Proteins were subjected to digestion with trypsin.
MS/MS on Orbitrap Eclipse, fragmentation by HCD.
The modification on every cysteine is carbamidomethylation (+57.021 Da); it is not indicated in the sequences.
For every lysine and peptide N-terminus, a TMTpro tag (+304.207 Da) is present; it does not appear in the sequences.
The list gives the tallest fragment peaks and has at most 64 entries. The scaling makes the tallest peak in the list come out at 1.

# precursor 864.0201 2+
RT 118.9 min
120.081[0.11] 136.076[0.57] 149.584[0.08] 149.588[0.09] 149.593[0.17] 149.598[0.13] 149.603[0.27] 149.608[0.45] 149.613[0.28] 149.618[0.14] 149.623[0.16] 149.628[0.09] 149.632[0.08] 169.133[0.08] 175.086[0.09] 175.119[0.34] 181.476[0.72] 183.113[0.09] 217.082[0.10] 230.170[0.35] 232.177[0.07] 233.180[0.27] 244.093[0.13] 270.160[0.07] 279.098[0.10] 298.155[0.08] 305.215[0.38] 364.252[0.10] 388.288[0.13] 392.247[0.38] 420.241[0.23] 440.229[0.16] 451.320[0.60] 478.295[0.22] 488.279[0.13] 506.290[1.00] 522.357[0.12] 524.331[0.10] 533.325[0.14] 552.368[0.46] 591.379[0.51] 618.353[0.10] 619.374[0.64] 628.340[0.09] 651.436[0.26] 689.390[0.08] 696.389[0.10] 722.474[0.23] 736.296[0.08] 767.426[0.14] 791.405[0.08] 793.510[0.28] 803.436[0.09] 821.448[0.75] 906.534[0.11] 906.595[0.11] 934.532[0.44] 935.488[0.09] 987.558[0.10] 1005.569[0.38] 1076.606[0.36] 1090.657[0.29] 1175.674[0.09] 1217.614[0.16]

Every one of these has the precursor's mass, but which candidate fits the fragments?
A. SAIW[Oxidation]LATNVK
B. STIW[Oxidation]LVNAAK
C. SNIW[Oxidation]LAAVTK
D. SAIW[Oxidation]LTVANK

C; SNIW[Oxidation]LAAVTK. b and y ions with a match: 2 for A, 3 for B, 14 for C and 2 for D.

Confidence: 90%
Peak annotations: b2 = 506.290, b4 = 821.448, b3 = 619.374, y1 = 451.320, a3 = 591.379, y2 = 552.368, b5 = 934.532, b6 = 1005.569, intact tag = 305.215, b1 = 392.247, b7 = 1076.606, y7-18 = 1090.657, y5 = 793.510, y3 = 651.436, y4 = 722.474, a2 = 478.295, b2-18 = 488.279, y6 = 906.595, a5 = 906.534, a1 = 364.252, b6-18 = 987.558, b8 = 1175.674, b4-18 = 803.436